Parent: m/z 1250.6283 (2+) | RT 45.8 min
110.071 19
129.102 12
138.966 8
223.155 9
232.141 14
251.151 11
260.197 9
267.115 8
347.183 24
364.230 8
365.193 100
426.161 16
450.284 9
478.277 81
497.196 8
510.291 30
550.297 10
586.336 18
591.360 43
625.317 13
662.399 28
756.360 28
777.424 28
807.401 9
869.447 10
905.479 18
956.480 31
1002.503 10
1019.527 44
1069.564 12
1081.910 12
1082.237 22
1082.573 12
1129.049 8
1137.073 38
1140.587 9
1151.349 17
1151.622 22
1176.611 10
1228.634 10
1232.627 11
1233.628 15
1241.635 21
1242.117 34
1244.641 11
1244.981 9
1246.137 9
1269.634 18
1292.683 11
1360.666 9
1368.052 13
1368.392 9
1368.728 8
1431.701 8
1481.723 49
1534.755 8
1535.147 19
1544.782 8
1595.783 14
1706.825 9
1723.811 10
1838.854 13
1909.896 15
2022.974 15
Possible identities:
1. NIHILADQNPDEALSIMDSYLK [0.99]
Chemical formula: C109H174N28O37S
Calculated mass: 2499.2315 Da
Mass error: +4.2 ppm
Share of listed intensity explained: 72%
Bond coverage: 17 of 21
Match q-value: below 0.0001
Source protein: Thioredoxin domain-containing protein (Amuc_1484, B2UL33)
Stretches of unproven order: N1-I2, P10-D11, S19-Y20, L21-K22
Peaks accounted for: 365.193 -> b3, 478.277 -> b4, 1481.723 -> y13, 1019.527 -> b9, 591.360 -> b5, 1137.073 -> y20^2+, 1242.117 -> prec-NH3^2+, 956.480 -> y8, 510.291 -> y4, 662.399 -> b6, 777.424 -> b7, 756.360 -> y6, 347.183 -> b3-H2O, 1241.635 -> prec-H2O^2+, 110.071 -> immonium H, 1269.634 -> y11, 905.479 -> b8, 2022.974 -> y18, 1909.896 -> y17, 1595.783 -> y14, 625.317 -> y5, 1838.854 -> y16, 1069.564 -> y9, 129.102 -> y1-H2O, 251.151 -> int(IH), 1002.503 -> b9-NH3, 869.447 -> y7, 1723.811 -> y15, 1706.825 -> y15-NH3, 807.401 -> b15-H2O^2+, 260.197 -> y2, 223.155 -> int(IH-CO), 1140.587 -> y10, 450.284 -> a4, 1360.666 -> b12, 1544.782 -> b14, 1431.701 -> b13

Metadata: Taxon: Akkermansia muciniphila ATCC BAA-835. Protein digestion was performed with trypsin. The mass spectrometer used was Orbitrap Exploris 480, with HCD as the fragmentation method.